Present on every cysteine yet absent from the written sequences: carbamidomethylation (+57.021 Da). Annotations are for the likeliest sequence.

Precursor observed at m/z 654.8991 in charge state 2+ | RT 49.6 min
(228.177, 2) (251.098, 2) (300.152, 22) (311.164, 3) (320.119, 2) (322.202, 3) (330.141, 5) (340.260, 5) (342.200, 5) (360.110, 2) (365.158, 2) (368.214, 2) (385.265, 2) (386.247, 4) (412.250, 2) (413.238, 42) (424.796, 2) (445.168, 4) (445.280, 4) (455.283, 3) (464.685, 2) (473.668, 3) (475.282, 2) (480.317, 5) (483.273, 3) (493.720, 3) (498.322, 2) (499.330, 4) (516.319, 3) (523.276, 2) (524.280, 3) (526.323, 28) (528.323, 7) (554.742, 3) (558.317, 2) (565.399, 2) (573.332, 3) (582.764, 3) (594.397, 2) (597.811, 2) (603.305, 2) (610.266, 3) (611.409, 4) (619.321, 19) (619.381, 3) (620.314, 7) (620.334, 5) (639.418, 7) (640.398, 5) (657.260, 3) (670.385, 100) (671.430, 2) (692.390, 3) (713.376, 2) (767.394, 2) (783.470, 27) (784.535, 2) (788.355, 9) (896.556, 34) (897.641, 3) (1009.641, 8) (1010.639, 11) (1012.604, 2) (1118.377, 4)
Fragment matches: {"y4": 445.28, "y5": 516.32, "y6": 573.33, "y7": 670.39, "y8": 783.47, "y9": 896.56, "y10": 1009.64, "y12(2+)": 619.38, "b3": 300.15, "b4": 413.24, "b5": 526.32, "b6": 639.42, "a6": 611.41, "int. ILL": 340.26, "int. DIL": 342.20, "int. DILL": 455.28, "int. PGALGQ": 524.28}
Leading candidate: ADILLIPGALGQK (99%)
Modifications: none | Precursor error: +1.8 ppm | Measured neutral mass: 1307.784 Da | Cleavage: one end was not made by the enzyme | Order not fixed by the main ion series: D2-I3, L10-K13

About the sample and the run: The biological material was derived from Caulobacter vibrioides NA1000. Digested with trypsin. Instrument = timsTOF Pro.